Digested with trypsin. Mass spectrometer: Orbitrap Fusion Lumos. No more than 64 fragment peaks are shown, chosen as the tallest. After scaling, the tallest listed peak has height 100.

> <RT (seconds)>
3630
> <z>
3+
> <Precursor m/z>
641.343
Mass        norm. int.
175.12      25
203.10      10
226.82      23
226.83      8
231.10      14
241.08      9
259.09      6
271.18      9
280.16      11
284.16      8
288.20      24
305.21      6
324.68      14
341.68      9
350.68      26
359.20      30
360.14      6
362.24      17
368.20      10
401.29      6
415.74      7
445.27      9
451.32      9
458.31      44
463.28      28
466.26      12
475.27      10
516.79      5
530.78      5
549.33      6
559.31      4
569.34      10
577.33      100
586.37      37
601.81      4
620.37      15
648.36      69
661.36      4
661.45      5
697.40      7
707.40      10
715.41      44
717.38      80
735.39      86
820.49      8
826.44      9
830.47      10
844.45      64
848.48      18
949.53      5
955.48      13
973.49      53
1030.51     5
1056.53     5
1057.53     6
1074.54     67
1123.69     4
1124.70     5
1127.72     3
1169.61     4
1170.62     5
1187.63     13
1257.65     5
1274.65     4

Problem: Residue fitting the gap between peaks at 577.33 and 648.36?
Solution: Here the gap is 71.03, a match for alanine (A) with its residue mass of 71.04.

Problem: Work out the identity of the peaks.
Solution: 175.12: y(1) +R, 288.20: y(2) +L, 401.29: y(3) +I, 458.31: y(4) +G, 586.37: y(5) +Q, 715.41: y(6) +E, 844.45: y(7) +E, 973.49: y(8) +E, 1074.54: y(9) +T, 1187.63: y(10) +L, 1274.65: y(11) +S, 362.24: b(1) +[+304.2071]-G, 463.28: b(2) +T, 577.33: b(3) +N, 648.36: b(4) +A, 735.39: b(5) +S, 848.48: b(6) +L, 949.53: b(7) +T, 271.18: y(2)-NH3, 569.34: y(5)-NH3, 697.40: y(6)-H2O, 826.44: y(7)-H2O, 955.48: y(8)-H2O, 1056.53: y(9)-H2O, 1169.61: y(10)-H2O, 445.27: b(2)-H2O, 559.31: b(3)-H2O, 717.38: b(5)-H2O, 830.47: b(6)-H2O, 549.33: a(3), 620.37: a(4), 707.40: a(5), 820.49: a(6), 203.10: int(TE-CO), 231.10: int(TE), 241.08: int(EE-H2O), 259.09: int(EE), 360.14: int(TEE), 305.21: cleaved tag, 1057.53: y(9)-H2O isotope, 1170.62: y(10)-H2O isotope

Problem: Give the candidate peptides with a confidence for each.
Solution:
- [+304.2071]-GTNASLTEEEQGILR, 99%

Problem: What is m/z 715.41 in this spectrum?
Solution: m/z 715.41 is identified as y(6), representing the last 6 residues (EQGILR), charge 1+.

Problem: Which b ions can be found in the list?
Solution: b1, b2, b3, b4, b5, b6 and b7.

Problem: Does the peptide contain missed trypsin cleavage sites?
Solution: No missed sites.

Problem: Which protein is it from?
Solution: tRNA (guanosine(18)-2'-O)-methyltransferase (spoU, Q6MNP1), residues 198 to 212.